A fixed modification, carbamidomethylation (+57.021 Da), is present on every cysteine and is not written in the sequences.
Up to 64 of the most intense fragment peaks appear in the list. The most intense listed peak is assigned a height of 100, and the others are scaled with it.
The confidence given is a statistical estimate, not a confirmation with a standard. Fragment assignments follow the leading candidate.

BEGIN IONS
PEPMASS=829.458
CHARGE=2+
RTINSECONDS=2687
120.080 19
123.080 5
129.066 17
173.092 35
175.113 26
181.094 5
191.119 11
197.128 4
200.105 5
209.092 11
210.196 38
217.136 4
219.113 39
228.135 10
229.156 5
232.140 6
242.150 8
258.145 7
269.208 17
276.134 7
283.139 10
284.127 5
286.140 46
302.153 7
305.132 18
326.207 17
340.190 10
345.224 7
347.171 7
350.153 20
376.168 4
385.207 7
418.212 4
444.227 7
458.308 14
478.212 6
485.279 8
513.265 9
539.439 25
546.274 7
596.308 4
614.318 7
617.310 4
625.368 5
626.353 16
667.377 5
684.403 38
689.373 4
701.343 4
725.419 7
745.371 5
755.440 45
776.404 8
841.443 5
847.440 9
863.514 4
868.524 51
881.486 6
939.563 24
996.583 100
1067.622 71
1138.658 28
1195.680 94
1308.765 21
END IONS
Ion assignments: 120.080: imm(F) | 129.066: int GA | 191.119: a2 | 200.105: int GAA | 219.113: b2 | 232.140: y2 | 242.150: int LGA | 302.153: int MLG | 345.224: y3 | 350.153: b3 | 458.308: y4 | 667.377: y6-NH3 | 684.403: y6 | 701.343: b8-H2O | 755.440: y7 | 868.524: y8 | 939.563: y9 | 996.583: y10 | 1067.622: y11 | 1138.658: y12 | 1195.680: y13 | 1308.765: y14
Hits:
1) FAMLGAAGAIAPEILGR | 0.99
Modified residues: none
Chemical formula: C75H124N20O20S
Matched intensity: 59%
Bonds covered: 13 of 16
Source protein: Chlorophyll a-b binding protein, chloroplastic (LOC112293729, A0A2K1J8T2)
Protein positions: 120-136
Observed mass: 1656.901 Da
Order not fixed by the main ion series: F1-A2, P12-E13, G16-R17

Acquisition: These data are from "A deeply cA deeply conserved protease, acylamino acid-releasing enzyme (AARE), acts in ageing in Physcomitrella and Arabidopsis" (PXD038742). Peptides were produced with trypsin as the protease. Instrument | Q Exactive.